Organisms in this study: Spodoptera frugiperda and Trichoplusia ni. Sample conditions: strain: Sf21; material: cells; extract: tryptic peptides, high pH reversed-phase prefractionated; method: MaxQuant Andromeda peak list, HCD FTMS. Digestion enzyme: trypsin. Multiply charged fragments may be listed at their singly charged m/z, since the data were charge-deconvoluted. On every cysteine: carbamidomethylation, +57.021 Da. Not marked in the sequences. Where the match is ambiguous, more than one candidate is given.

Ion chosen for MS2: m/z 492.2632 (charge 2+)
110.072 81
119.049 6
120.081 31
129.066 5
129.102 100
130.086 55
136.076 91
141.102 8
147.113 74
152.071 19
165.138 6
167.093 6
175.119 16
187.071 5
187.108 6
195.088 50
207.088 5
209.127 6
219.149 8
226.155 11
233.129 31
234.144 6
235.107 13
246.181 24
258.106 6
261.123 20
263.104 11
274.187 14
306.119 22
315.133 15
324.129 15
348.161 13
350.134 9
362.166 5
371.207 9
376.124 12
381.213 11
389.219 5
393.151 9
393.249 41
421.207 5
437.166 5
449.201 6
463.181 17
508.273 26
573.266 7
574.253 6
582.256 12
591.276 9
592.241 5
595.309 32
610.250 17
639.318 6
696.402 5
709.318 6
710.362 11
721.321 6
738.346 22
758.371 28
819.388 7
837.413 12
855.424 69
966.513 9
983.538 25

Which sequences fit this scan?
KPYSN[Deamidated]FVK
Estimated confidence: confident

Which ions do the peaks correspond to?
y1-18 (129.102), immonium Y (136.076), y1 (147.113), y7 (855.424), y1-17 (130.086), y3 (393.249), y5 (595.309), immonium F (120.081), PY-28 internal (233.129), y6 (758.371), y4 (508.273), y2 (246.181), b6 (738.346), PY internal (261.123), PYSN[Deamidated]F internal (610.250), PYSN[Deamidated] internal (463.181), N[Deamidated]F-28 internal (235.107), b7 (837.413), N[Deamidated]F internal (263.104), b2 (226.155), SN[Deamidated]F internal (350.134), b5 (591.276), b3-18 (371.207), b5-18 (573.266), b2-17 (209.127), b5-17 (574.253), b6-17 (721.321), SN[Deamidated]FV internal (449.201), PYSN[Deamidated]FV internal (709.318), b3 (389.219)

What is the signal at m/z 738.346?
Assignment for m/z 738.346: b6, i.e. the first 6 residues (KPYSNF), charge 1+.

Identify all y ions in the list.
y1, y2, y3, y4, y5, y6 and y7.

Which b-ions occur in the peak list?
b2, b3, b5, b6 and b7.

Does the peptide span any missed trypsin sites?
None present.